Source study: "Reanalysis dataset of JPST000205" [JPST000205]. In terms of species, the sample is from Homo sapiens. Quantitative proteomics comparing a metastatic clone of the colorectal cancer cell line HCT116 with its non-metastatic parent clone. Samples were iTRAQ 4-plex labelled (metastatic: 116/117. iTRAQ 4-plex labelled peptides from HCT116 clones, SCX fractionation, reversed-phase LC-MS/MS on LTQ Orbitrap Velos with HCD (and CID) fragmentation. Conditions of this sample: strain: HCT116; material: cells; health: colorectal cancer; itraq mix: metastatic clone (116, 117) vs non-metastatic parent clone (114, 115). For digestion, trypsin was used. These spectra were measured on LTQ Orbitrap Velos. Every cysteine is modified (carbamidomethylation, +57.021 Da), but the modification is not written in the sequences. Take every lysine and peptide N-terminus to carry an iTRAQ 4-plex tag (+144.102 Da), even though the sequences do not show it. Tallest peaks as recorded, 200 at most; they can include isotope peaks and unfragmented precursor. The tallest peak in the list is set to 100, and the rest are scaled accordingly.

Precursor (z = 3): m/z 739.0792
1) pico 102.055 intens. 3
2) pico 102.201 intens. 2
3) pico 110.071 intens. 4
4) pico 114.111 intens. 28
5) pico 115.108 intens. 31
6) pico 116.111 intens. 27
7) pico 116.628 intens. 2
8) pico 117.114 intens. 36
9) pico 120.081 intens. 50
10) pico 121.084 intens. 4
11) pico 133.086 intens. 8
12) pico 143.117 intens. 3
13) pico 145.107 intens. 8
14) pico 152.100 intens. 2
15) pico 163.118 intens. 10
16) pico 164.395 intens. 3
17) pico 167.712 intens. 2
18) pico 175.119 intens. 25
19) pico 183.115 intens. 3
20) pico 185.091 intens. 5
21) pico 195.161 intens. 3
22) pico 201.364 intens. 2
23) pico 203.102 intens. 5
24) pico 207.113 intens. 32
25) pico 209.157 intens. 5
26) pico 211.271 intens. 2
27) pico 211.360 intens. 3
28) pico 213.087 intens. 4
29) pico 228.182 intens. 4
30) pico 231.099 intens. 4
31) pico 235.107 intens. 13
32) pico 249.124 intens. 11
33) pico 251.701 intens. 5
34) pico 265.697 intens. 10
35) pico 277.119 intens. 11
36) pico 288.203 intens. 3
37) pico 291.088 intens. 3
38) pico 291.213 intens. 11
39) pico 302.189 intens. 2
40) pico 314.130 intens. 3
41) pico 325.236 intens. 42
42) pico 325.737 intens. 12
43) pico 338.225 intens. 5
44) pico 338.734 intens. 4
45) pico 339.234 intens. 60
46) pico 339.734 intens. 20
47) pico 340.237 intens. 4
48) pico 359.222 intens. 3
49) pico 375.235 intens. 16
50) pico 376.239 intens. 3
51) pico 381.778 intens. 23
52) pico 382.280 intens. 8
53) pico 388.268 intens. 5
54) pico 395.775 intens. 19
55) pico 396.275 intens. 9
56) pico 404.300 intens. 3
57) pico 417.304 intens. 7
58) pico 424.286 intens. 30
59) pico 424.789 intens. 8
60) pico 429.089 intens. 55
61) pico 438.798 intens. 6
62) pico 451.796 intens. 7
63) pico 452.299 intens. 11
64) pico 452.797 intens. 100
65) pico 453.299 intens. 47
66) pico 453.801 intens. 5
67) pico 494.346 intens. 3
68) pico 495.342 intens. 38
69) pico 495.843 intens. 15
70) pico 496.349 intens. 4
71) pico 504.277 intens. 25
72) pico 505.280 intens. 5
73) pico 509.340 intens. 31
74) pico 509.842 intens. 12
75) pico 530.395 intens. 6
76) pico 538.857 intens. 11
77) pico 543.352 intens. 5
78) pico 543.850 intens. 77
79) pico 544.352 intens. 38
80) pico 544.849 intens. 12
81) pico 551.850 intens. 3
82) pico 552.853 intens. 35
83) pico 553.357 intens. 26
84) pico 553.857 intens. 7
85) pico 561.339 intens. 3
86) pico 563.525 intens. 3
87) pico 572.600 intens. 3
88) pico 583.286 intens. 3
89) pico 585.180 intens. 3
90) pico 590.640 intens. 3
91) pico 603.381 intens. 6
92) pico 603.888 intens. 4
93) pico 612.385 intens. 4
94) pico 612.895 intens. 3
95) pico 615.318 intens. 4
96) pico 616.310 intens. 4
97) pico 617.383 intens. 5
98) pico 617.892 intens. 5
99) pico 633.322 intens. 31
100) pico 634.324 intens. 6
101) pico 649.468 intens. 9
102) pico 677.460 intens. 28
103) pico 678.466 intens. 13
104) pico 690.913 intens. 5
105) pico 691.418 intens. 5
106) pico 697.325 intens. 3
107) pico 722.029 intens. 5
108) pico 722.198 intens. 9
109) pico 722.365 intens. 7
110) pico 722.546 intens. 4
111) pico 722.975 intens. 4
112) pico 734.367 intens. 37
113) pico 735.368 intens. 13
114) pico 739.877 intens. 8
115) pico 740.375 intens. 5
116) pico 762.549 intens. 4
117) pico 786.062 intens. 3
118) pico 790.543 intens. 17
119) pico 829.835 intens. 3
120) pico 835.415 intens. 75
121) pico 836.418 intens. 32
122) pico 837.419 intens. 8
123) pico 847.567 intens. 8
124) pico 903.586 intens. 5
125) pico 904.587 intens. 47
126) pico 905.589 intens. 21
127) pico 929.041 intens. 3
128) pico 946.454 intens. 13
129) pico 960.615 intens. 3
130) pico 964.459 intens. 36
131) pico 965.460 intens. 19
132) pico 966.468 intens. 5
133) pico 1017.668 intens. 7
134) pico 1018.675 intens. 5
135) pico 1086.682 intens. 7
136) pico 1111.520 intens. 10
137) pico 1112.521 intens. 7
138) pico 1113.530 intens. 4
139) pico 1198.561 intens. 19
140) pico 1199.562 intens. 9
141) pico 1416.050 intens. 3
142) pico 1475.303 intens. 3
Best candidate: KLFIGGLSFETTEESLR
Assignment confidence: 0.99
Chemical formula: C95[13C]6H163N23[15N]2O30
Precursor mass error: +0.8 ppm
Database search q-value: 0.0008
Protein's organism: Homo sapiens
Assigned peaks: 175.119 (y1), 288.203 (y2), 375.235 (y3), 504.277 (y4), 633.322 (y5), 734.367 (y6), 835.415 (y7), 964.459 (y8), 1111.520 (y9), 1198.561 (y10), 417.304 (b1), 209.157 (b1++), 530.395 (b2), 265.697 (b2++), 677.460 (b3), 339.234 (b3++), 790.543 (b4), 395.775 (b4++), 847.567 (b5), 424.286 (b5++), 904.587 (b6), 452.797 (b6++), 1017.668 (b7), 509.340 (b7++), 552.853 (b8++), 690.913 (b10++), 615.318 (y5-H2O), 946.454 (y8-H2O), 1086.682 (b8-H2O), 543.850 (b8-H2O++), 617.383 (b9-H2O++), 649.468 (a3), 762.549 (a4), 185.091 (int TT-H2O), 203.102 (int TT), 207.113 (int SF-CO), 213.087 (int ET-H2O), 231.099 (int ET), 235.107 (int SF), 249.124 (int FE-CO), 277.119 (int FE), 102.055 (imm(E)), 120.081 (imm(F)), 114.111 (tag reporter), 115.108 (tag reporter), 116.111 (tag reporter), 117.114 (tag reporter), 121.084 (imm(F) 13C), 339.734 (b3++ 13C), 340.237 (b3++ 13C2), 376.239 (y3 13C), 396.275 (b4++ 13C), 424.789 (b5++ 13C), 453.299 (b6++ 13C), 453.801 (b6++ 13C2), 505.280 (y4 13C), 509.842 (b7++ 13C), 544.352 (b8-H2O++ 13C), 544.849 (b8-H2O++ 13C2), 553.357 (b8++ 13C), 553.857 (b8++ 13C2), 634.324 (y5 13C), 678.466 (b3 13C), 691.418 (b10++ 13C), 735.368 (y6 13C), 836.418 (y7 13C), 837.419 (y7 13C2), 905.589 (b6 13C), 965.460 (y8 13C), 966.468 (y8 13C2), 1018.675 (b7 13C), 1112.521 (y9 13C), 1113.530 (y9 13C2), 1199.562 (y10 13C)